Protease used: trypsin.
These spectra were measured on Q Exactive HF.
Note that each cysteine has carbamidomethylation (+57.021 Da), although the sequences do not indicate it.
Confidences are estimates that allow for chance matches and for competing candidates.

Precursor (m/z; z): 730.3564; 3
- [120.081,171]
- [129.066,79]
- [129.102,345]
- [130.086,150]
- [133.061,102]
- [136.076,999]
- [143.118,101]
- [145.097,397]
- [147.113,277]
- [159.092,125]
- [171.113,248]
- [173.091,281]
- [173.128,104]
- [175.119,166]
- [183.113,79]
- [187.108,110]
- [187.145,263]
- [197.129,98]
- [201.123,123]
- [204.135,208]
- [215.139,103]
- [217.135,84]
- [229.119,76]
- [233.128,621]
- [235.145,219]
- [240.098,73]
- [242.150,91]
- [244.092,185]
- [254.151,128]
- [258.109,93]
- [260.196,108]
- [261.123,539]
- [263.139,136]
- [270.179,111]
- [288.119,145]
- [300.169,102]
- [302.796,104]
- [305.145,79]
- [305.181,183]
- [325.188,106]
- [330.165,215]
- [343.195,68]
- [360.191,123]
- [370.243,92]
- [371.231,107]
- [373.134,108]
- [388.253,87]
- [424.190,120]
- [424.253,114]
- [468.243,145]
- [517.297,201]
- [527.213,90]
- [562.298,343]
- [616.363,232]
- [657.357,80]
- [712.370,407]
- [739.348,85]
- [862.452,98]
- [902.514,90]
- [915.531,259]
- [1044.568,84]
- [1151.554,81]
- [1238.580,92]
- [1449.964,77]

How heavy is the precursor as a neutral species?
It comes to 2188.047 Da, via (m/z − 1.00728) × 3.

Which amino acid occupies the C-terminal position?
Lysine, K.

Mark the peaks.
147.113 (y1 +K); 204.135 (y2 +G); 305.181 (y3 +T); 468.243 (y4 +Y); 712.370 (y6 +PF); 1151.554 (y10); 1238.580 (y11 +S); 261.123 (b2 +YP); 424.190 (b3 +Y); 739.348 (b13^2); 129.102 (y1-H2O); 130.086 (y1-NH3); 187.108 (y2-NH3); 233.128 (a2); 330.165 (internal TLD); 360.191 (internal PYV); 120.081 (Imm-F); 136.076 (Imm-Y)

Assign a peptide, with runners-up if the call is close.
1. YPYVTLDVSSQSHPFYTGK | very high
Further peaks fit a co-eluting peptide: TADQEWLVEQLK/2 at m/z 730.37, with 173.091 (b2); 260.196 (y2); 288.119 (b3); 388.253 (y3); 517.297 (y4); 616.363 (y5); 915.531 (y7); 1044.568 (y8)